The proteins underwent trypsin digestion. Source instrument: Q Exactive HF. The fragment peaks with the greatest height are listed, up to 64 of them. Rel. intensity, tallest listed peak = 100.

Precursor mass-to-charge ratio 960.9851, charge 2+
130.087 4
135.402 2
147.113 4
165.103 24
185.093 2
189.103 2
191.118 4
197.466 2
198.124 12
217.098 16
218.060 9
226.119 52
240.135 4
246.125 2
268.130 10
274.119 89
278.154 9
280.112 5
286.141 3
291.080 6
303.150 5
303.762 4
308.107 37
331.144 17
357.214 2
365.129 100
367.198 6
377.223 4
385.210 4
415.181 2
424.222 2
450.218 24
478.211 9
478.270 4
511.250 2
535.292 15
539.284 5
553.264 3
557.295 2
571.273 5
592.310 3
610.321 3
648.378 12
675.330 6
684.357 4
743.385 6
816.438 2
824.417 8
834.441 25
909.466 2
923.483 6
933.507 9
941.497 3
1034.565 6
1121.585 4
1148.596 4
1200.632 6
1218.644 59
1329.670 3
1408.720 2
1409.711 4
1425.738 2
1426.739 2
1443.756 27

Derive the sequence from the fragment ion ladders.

Precursor m/z 960.9851, charge 2+, neutral mass 1919.956 Da.

y ladder from the C-terminus, baseline water + proton = 19.018:
y1 147.113: +128.095 = K
y2 278.154: +131.041 = M
y3 377.223: +99.069 = V
y4 478.270: +101.047 = T
y5 535.292: +57.022 = G
y6 648.378: +113.086 = L/I
y? 834.441: +186.063 = maybe W, or A + D, or E + G; order not shown
y? 933.507: +99.066 = V
y? 1034.565: +101.058 = T
y? 1121.585: +87.020 = S
y? 1218.644: +97.059 = P
y? 1443.756: +225.112 = maybe P + Q; order not shown
MH+ minus the last y ion: 477.21 = an unread stretch

b ions in order from the N-terminus, measured from a proton (1.007):
b2 308.107: +307.100 = maybe C(+57.02) + F; order not shown
b3 365.129: +57.022 = G
b4 478.211: +113.082 = L/I

What the steps support is [307.100]GL[225.112]PSTV[186.063]LGTVMK; they leave the rest open. Each L may be isoleucine.

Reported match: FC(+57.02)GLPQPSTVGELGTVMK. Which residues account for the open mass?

FC(+57.02) weighs 307.099, for the gap of 307.100.
PQ weighs 225.111, for the gap of 225.112.
GE weighs 186.064, for the gap of 186.063.
The peptide's calculated mass is 1919.949 Da.

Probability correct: 99%
Peak labels:
ion	m/z
y(1)	147.113
y(2)	278.154
y(3)	377.223
y(4)	478.270
y(5)	535.292
y(6)	648.378
y(8)	834.441
y(9)	933.507
y(10)	1034.565
y(11)	1121.585
y(12)	1218.644
y(14)	1443.756
b(2)	308.107
b(3)	365.129
b(4)	478.211
y(1)-NH3	130.087
y(8)-H2O	816.438
y(12)-H2O	1200.632
y(13)-NH3	1329.670
y(14)-H2O	1425.738
y(14)-NH3	1426.739
a(2)	280.112
a(4)	450.218
int(PS)	185.093
int(PQ-CO)	198.124
int(C(+57.02)G)	218.060
int(PQ)	226.119
int(PST-H2O)	268.130
int(PST)	286.141
int(C(+57.02)GL)	331.144
int(PSTV)	385.210
int(PQPST)	511.250
int(PSTVGE)	571.273
int(PQPSTV)	610.321